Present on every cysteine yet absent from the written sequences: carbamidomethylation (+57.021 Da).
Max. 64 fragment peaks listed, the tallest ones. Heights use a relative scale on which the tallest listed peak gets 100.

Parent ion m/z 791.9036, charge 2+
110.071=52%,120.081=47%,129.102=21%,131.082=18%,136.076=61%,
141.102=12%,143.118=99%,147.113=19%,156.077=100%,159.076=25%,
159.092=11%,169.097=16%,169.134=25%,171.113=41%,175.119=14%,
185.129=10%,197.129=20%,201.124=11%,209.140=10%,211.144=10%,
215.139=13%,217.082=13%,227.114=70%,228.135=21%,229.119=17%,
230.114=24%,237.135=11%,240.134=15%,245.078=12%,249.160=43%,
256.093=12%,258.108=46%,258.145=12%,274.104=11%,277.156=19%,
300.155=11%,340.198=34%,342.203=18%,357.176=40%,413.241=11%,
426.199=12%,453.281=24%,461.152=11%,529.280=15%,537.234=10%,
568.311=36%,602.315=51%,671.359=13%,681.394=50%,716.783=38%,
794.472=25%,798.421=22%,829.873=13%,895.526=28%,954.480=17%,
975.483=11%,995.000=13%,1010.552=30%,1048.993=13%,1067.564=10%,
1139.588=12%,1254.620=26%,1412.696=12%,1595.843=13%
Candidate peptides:
  GLGTDEDTIIDIIAH | 0.99
PTMs: none; Formula: C68H111N17O26; Mass error: +2.5 ppm; Bonds covered: 13 of 14
Matched peaks:
156.077,y1 +H
227.114,y2 +A
340.198,y3 +I
453.281,y4 +I
568.311,y5 +D
681.394,y6 +I
794.472,y7 +I
895.526,y8 +T
1010.552,y9 +D
1139.588,y10 +E
1254.620,y11 +D
1412.696,y13 +GT
171.113,b2 +GL
228.135,b3 +G
426.199,b5-18
143.118,a2
131.082,internal GT-28
159.076,internal GT
185.129,internal IA
197.129,internal TI-18
201.124,internal ID-28
215.139,internal TI
217.082,internal TD
229.119,internal ID
245.078,internal DE
256.093,internal GTD-18
274.104,internal GTD
342.203,internal IID
413.241,internal DIIA
461.152,internal TDED
110.071,Imm-H

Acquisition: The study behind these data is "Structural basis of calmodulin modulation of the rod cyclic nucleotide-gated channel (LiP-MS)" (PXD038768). The sample material stems from Bos taurus. Sample details: material: rod outer segment membranes. Digest: trypsin. MS/MS on Orbitrap Exploris 480, fragmentation by HCD.